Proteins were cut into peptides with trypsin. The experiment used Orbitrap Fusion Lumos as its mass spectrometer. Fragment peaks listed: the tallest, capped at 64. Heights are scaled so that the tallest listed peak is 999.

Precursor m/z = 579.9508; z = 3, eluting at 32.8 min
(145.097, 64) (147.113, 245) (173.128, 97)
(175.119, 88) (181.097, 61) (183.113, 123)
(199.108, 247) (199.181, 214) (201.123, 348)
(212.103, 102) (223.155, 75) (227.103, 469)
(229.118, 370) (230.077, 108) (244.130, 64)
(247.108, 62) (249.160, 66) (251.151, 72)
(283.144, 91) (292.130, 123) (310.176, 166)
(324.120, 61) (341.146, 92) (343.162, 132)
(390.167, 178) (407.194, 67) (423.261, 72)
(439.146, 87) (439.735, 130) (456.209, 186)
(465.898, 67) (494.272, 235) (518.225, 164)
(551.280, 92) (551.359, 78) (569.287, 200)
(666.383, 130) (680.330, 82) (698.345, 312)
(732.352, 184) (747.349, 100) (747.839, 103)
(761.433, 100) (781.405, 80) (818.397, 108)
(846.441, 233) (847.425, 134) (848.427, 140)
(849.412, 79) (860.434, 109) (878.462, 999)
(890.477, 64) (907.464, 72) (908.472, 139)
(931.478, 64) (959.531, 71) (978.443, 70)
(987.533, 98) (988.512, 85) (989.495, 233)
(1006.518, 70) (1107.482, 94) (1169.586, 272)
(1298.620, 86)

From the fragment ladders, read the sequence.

Precursor m/z 579.9508 at 3+ works out to 1736.831 Da neutral mass.

From the C-terminus, the y series, with water plus one proton (19.018) as its origin:
y1 147.113: +128.095 = K
y2 310.176: +163.063 = Y
y3 423.261: +113.085 = L/I
y4 551.359: +128.098 = K
y5 666.383: +115.024 = D
y6 781.405: +115.022 = D
y7 878.462: +97.057 = P
y8 1006.518: +128.056 = Q
y9 1169.586: +163.068 = Y
y10 1298.620: +129.034 = E
What is left from the last y ion to MH+: 439.22 = residues left unassigned

With a proton (1.007) as the starting point, the b ladder from the N-terminus reads:
b2 229.118: +228.111 = possibly D + L/I, or E + V, or M + P
b3 343.162: +114.044 = N

From b 343.162, y 1298.620 and the neutral mass: 97.06 = P

Result: [gap 228.111]NPEYQPDDKLYK, incomplete where a mass is shown. Any L could be I.

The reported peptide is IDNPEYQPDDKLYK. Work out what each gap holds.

- ID: calculated 228.111, observed 228.111
The peptide's calculated mass is 1736.826 Da.

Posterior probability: 0.99
Explained peaks:
878.462,y7
227.103,internal PE
229.118,b2
201.123,a2
698.345,y11²⁺
1169.586,y9
199.108,internal PE-CO
147.113,y1
989.495,y8-NH3
456.209,internal PDDK
732.352,internal PDDKLY
390.167,internal PEY
310.176,y2
518.225,internal PEYQ
343.162,b3
666.383,y5
439.735,y7²⁺
292.130,internal YQ
230.077,internal DN
212.103,internal NP
341.146,internal NPE
1298.620,y10
988.512,y8-H2O
781.405,y6
551.359,y4
423.261,y3
1006.518,y8
465.898,y11³⁺
244.130,internal DK